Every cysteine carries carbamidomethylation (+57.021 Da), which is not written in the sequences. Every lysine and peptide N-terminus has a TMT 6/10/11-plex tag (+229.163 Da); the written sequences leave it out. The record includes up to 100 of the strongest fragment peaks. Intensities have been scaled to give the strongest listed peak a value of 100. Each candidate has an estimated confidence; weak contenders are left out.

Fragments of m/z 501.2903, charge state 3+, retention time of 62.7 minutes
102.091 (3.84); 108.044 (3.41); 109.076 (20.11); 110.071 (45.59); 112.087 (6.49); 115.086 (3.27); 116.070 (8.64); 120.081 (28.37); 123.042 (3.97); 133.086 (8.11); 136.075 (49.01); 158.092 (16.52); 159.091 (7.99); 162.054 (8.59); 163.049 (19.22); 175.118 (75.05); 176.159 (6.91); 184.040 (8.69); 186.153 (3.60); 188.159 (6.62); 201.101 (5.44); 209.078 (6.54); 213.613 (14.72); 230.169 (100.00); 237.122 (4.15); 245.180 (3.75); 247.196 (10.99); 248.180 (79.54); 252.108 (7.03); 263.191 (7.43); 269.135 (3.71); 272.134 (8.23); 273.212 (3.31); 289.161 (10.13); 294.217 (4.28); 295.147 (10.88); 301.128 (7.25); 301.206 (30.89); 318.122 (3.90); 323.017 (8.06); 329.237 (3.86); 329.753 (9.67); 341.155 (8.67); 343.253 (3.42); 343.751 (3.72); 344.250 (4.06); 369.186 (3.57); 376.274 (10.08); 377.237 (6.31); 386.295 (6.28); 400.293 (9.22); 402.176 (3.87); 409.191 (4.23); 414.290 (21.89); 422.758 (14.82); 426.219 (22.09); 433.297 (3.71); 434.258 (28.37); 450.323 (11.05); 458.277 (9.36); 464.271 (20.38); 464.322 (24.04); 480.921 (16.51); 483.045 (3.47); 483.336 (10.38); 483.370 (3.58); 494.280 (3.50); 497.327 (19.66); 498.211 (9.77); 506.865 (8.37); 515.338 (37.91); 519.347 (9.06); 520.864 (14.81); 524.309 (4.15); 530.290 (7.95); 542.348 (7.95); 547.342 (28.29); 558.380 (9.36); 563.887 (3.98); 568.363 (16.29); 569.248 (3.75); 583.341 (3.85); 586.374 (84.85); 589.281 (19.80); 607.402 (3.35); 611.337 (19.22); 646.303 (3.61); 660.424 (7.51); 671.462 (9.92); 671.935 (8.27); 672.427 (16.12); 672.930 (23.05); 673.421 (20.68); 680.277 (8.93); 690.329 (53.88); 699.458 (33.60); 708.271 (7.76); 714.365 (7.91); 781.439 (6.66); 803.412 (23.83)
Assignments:
mz,ion
175.118,y1+ +R
289.161,y2+ +N
426.219,y3+ +H
213.613,y3++
589.281,y4+ +Y
295.147,y4++
690.329,y5+ +T
803.412,y6+ +I
301.206,b1+ +A
414.290,b2+ +L
515.338,b3+ +T
586.374,b4+ +A
699.458,b5+ +I
158.092,y1-NH3+
272.134,y2-NH3+
409.191,y3-NH3+
497.327,b3-H2O+
568.363,b4-H2O+
273.212,a1+
386.295,a2+
558.380,a4+
671.462,a5+
252.108,internal HN
301.128,internal YH
402.176,internal TYH
110.071,imm H
112.087,imm R-NH3
136.075,imm Y
230.169,whole tag
Putative peptide: ALTAIITYHNR
Certainty: 99%
Calculated mass: 1500.8616 Da
Mass error: -8.3 ppm
Intensity explained: 51%
Backbone bonds with an ion: 10 of 10

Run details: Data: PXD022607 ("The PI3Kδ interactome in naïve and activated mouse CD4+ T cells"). The material is from Mus musculus. Streptavidin pull-down of p110δ-AviTag or control from lysates; in-gel trypsin digestion; TMT10plex labelling; high-pH reversed-phase fractionation; nLC-MS/MS on Q Exactive Plus with HCD. The sample: material: CD4+ T cell blasts; extract: streptavidin affinity purification; mixed: p110δ-AviTag vs control pull-down, unstimulated vs TCR-stimulated. Protease used: trypsin. Fragmentation was carried out by HCD, with Q Exactive Plus as the instrument.